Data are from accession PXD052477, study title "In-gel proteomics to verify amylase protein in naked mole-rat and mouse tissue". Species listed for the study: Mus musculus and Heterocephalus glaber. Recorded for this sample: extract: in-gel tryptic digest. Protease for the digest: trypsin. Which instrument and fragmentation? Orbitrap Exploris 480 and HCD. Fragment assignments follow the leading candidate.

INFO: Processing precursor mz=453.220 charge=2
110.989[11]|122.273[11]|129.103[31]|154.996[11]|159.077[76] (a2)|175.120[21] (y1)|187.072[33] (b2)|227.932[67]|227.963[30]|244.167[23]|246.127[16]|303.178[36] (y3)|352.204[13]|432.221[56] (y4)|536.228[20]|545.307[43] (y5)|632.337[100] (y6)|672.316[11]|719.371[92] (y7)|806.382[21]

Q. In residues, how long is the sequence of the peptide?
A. Residues: 9.

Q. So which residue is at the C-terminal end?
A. R (arginine).

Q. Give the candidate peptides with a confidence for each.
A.
1) DASSLEGAR	secure

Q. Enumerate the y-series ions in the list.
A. y1, y3, y4, y5, y6 and y7.

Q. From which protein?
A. Fatty acid synthase (FASN, A0A0N8EUW9, Heterocephalus glaber), residues 1940 to 1948; number of other genes with the same peptide: 1.

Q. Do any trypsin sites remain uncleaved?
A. Zero missed sites.

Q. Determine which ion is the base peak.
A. The ion at m/z 632.337 is y6, corresponding to the last 6 residues (SLEGAR), charge 1+.